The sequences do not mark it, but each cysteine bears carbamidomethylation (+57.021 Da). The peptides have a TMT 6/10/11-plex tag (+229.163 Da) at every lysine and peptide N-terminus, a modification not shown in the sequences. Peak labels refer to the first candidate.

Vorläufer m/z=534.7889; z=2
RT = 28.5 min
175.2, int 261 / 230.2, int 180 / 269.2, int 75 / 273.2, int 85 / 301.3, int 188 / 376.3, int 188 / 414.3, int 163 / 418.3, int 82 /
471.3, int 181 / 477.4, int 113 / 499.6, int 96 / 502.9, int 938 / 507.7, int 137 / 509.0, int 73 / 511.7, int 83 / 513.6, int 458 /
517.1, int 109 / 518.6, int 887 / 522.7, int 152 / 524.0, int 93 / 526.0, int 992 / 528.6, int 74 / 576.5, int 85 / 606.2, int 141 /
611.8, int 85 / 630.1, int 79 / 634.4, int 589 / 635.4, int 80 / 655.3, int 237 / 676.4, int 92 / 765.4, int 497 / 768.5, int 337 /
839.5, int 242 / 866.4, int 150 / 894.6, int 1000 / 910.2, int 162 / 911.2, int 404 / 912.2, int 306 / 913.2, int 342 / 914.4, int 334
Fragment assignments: b6 894.6, precursor-H2O++ 526.0, b4 634.4, b5 765.4, y6 768.5, y1 175.2, y5 655.3, b1 301.3, b3 471.3, b2 414.3, a1 273.2, y3-NH3 418.3, b4 M+1 635.4
Interpretation: ALGYMER - 0.99
Modified residues: only the fixed ones; Chemical formula: C44[13C]4H78N11[15N]O13S; Calculated mass: 1067.5637 Da; Precursor mass error: -0.4 ppm; Matched intensity: 44%; Protein match: General transcription factor 3C polypeptide 3 (GTF3C3, Q9Y5Q9); Position in protein: 468-474; Stretches of unproven order: none

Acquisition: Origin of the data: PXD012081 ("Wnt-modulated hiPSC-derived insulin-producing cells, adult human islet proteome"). The sample originates from Homo sapiens. Recorded for this sample: run type: fraction series; material: hiPSC-derived pancreatic endocrine cells and adult pancreatic islets (mixed in TMT pool); extract: basic pH reversed-phase peptide fraction. Enzymatic digestion was performed using trypsin. Spectra were recorded on Orbitrap Fusion using CID fragmentation. Fragment masses are of low resolution, good to about 0.5 m/z.